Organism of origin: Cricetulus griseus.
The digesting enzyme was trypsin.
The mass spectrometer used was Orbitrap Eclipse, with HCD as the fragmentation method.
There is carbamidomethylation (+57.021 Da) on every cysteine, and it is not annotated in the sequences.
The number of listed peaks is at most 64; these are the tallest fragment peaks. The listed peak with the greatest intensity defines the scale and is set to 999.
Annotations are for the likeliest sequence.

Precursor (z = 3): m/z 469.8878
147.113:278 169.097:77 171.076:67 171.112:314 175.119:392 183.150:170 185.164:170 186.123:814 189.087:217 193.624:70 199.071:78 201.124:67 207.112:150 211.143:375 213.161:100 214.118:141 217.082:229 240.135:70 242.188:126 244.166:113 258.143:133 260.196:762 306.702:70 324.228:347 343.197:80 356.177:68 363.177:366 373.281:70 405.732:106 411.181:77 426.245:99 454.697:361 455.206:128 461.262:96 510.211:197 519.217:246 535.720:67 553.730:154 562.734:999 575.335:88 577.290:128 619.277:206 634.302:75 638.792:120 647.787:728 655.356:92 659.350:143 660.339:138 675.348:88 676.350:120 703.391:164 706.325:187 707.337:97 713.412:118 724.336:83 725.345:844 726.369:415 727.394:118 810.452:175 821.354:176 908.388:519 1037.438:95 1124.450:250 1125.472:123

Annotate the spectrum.
b(2): 171.112
y(1): 175.119
internal GLS-H2O: 240.135
internal GLS: 258.143
y(6)²⁺: 411.181
y(7)²⁺: 454.697
y(8)-H2O²⁺: 510.211
y(8)²⁺: 519.217
y(9)-H2O²⁺: 553.730
y(9)²⁺: 562.734
y(4): 577.290
y(10)²⁺: 619.277
y(11)²⁺: 647.787
y(5): 706.325
y(6): 821.354
y(7): 908.388
y(8): 1037.438

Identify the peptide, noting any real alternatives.
LGLSESDENCKR, 99%

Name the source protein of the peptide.
Ubiquitin carboxyl-terminal hydrolase 24 (Usp24, A0A9J7GRV1), residues 160 to 171.

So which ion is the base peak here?
mz=562.734; ion=y(9)²⁺; description=the last 9 residues (SESDENCKR), charge 2+